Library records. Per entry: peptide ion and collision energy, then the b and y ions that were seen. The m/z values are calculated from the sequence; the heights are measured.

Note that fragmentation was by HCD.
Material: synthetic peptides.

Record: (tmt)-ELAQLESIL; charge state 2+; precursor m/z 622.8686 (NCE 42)
132.1019   2 <y1>, 245.1860   4 <y2>, 359.2128   18 <b1>, 472.2969   33 <b2>, 543.3340   59 <b3>
671.3926   100 <b4>, 784.4766   21 <b5>, 913.5192   13 <b6>, 1000.5513   4 <b7>

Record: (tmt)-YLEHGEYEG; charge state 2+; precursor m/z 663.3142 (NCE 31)
205.0819   2 <y2>, 368.1452   4 <y3>, 386.7132   28 <b4++>, 393.2336   5 <b1>, 415.2239   41 <b5++>
479.7452   100 <b6++>, 506.3176   7 <b2>, 561.2769   27 <b7++>, 625.7982   23 <b8++>, 635.3602   46 <b3>
691.2682   3 <y6>, 772.4191   18 <b4>, 829.4406   9 <b5>, 958.4832   14 <b6>, 1121.5465   2 <b7>

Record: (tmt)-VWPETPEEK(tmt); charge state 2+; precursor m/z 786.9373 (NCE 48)
329.2386   100 <b1>, 366.2105   2 <y4++>, 376.2757   26 <y1>, 505.3183   18 <y2>, 515.3179   16 <b2>
634.3609   6 <y3>, 731.4137   25 <y4>, 741.4133   3 <b4>, 832.4614   4 <y5>, 961.5040   2 <y6>
1058.5568   4 <y7>

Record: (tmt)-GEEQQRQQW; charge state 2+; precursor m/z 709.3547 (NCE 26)
205.0972   17 <y1>, 287.1917   15 <b1>, 333.1557   12 <y2>, 416.2343   36 <b2>, 479.2512   40 <b6++>
543.2805   29 <b7++>, 545.2769   52 <b3>, 607.3098   100 <b8++>, 617.3154   53 <y4>, 673.3354   36 <b4>
745.3740   15 <y5>, 801.3940   31 <b5>, 873.4326   58 <y6>, 957.4951   16 <b6>, 1002.4752   39 <y7>